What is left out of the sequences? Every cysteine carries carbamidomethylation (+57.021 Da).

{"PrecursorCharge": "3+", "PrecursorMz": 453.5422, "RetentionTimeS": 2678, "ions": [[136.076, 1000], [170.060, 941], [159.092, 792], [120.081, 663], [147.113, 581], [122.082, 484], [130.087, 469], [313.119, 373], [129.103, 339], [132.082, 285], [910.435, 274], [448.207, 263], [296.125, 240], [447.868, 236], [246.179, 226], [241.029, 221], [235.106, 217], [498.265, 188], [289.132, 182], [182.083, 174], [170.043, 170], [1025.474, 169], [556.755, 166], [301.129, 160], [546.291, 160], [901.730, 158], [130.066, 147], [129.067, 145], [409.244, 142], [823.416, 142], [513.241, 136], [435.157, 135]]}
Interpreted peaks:
- imm Y, 136.076
- imm W, 159.092
- imm F, 120.081
- y1+, 147.113
- y1-NH3+, 130.087
- y1-H2O+, 129.103
- y7+, 910.435
- p-NH3+++ iso1, 448.207
- p-NH3+++, 447.868
- y2+, 246.179
- y8+, 1025.474
- YH internal, 301.129
- y3+, 409.244
- y6+, 823.416
- y8++, 513.241
Peptide call: WFDSNYHYVK - 99%
Molecular formula: C66H83N15O17 | Monoisotopic mass: 1357.6091 Da | Error: -3.2 ppm | Protein match: 5-methyltetrahydropteroyltriglutamate--homocysteine S-methyltransferase (AO090023000837, Q2UGH7) | Protein positions: 122-131 | Taxon: Aspergillus oryzae | Order taken from the database: W1-F2, N5-H7

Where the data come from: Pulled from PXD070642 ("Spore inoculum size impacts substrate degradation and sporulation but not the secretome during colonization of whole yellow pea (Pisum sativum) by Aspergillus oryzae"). The study covers Lathyrus oleraceus and Aspergillus oryzae RIB40. Recorded for this sample: material: aqueous extract of colonized pea; time: 7 days; medium: whole yellow pea (solid-state fermentation). The proteins underwent trypsin digestion. The data come from Orbitrap Exploris 480.